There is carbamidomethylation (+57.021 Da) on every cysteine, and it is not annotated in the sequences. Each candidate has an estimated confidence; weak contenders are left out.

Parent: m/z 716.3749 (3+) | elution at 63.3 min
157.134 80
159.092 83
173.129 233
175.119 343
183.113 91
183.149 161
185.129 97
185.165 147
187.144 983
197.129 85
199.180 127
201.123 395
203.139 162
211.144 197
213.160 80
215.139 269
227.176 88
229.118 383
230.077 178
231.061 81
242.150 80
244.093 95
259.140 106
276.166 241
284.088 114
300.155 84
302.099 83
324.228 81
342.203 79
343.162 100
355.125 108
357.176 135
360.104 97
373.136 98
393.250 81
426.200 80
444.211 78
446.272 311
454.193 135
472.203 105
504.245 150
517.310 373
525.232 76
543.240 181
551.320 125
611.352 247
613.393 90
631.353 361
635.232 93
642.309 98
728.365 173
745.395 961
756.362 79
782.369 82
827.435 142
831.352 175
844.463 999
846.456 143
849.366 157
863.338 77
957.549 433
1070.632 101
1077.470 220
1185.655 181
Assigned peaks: y1 175.119; y2 276.166; y4 446.272; y5 517.310; y6 631.353; y7 745.395; y8 844.463; y9 957.549; y10 1070.632; y11 1185.655; b2 215.139; b8 849.366; b10 1077.470; y2-NH3 259.140; y7-NH3 728.365; y8-NH3 827.435; b2-H2O 197.129; b8-H2O 831.352; a2 187.144; int(AI-CO) 157.134; int(AI) 185.129; int(LV-CO) 185.165; int(IL-CO) 199.180; int(IN(deam)-CO) 201.123; int(LV) 213.160; int(IL) 227.176; int(IN(deam)) 229.118; int(N(deam)D) 231.061; int(GAI) 242.150; int(AID) 300.155; int(IDI) 342.203; int(GAID) 357.176; int(N(deam)DE) 360.104
Proposed peptide: TIN(deam)DEFGAIDILVNNAGITR, 0.20; or TINDEFGAIDILVNNAGITR with an M+1 precursor, 0.05
The extra dalton could be deamidation or an isotope peak.
Neutral mass: 2146.103 Da

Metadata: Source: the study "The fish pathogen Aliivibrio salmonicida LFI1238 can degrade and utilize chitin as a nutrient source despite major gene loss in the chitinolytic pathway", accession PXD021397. Organism(s): Aliivibrio salmonicida LFI1238. Sample conditions: strain: LFI1238; medium: minimal medium with 1% beta-chitin as sole carbon source; time: mid-exponential phase. Digestion: trypsin. Instrument: Q Exactive; fragmentation: HCD.